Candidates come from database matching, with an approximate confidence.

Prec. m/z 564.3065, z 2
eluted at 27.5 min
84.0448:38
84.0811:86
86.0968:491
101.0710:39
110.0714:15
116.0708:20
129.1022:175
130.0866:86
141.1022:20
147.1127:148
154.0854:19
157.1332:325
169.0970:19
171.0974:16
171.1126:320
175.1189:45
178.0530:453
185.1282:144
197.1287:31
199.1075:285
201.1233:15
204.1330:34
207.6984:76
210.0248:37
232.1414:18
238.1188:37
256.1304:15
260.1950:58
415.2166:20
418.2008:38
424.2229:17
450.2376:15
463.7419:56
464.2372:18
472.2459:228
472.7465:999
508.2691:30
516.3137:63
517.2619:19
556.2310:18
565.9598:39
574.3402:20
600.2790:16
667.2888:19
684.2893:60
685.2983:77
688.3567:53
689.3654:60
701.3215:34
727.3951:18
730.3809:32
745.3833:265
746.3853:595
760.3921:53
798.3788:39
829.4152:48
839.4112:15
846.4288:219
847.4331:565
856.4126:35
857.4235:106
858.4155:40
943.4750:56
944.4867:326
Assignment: LAPTGD[Carbamidomethyl]GAQIK
Assignment confidence: 75%
Close rivals: -
Annotated peaks: {"147.1127": "y1", "260.1950": "y2", "516.3137": "y5", "688.3567": "y6", "745.3833": "y7", "846.4288": "y8", "943.4750": "y9", "472.2459": "y9 2+", "185.1282": "b2", "129.1022": "y1-H2O", "130.0866": "y1-NH3", "157.1332": "a2", "238.1188": "int(PTG-H2O)", "256.1304": "int(PTG)", "84.0448": "immonium Q-NH3", "84.0811": "immonium K-NH3", "86.0968": "immonium L/I", "101.0710": "immonium Q"}

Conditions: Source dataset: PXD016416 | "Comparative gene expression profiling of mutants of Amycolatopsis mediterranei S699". organism=Amycolatopsis mediterranei S699. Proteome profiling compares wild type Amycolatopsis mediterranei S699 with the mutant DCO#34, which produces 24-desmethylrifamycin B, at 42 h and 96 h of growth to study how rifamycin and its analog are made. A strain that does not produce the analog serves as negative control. Experimental condition: material: cells. The protease used was trypsin. Data were collected on Q Exactive.